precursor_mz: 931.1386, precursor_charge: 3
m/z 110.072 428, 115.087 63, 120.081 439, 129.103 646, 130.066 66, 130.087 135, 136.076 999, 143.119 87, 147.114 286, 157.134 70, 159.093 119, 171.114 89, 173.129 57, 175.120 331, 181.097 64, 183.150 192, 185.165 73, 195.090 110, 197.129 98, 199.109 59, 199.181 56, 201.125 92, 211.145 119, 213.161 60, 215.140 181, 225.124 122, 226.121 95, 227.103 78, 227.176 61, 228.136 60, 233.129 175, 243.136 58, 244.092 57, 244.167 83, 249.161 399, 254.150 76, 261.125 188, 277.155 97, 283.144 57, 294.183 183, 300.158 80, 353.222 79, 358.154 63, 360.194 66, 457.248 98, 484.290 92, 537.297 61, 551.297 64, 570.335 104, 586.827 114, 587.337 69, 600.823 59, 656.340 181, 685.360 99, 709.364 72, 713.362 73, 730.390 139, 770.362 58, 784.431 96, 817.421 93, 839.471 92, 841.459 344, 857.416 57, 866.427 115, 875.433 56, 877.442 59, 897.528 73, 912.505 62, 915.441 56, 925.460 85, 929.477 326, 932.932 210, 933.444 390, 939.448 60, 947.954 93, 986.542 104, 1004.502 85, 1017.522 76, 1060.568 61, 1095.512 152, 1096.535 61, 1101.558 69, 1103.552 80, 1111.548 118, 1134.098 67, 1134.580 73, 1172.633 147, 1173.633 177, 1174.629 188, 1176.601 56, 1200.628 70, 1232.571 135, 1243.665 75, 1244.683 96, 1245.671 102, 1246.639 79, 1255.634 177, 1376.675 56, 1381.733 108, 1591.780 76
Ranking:
1. LRVDGN(+0.98)GKPYVTDNSNYIVDLYFK, probability 0.95
Formula: C127H191N31O40 | Calculated monoisotopic mass: 2790.3865 Da | Precursor mass error: +2.7 ppm | Matched intensity: 41%
Annotated peaks: F immonium at 120.081, y1-H2O at 129.103, y1-NH3 at 130.087, Y immonium at 136.076, y1 at 147.114, y2-NH3 at 277.155, y2 at 294.183, internal-PYV at 360.194, y3 at 457.248, b4 at 484.290, b10^2 at 551.297, y4 at 570.335, b11^2 at 600.823, b6 at 656.340, y5 at 685.360, b7 at 713.362, y6 at 784.431, b8 at 841.459, b16-H2O^2 at 857.416, b16^2 at 866.427, y7 at 897.528, p-NH3^3 at 925.460, b17-NH3^2 at 939.448, b17^2 at 947.954, b18^2 at 1004.502, y8 at 1060.568, b10 at 1101.558, b20^2 at 1111.548, y9 at 1174.629, b11 at 1200.628, y10-H2O at 1243.665, y13 at 1591.780

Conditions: The digestion used trypsin. Ion dissociation was performed by HCD.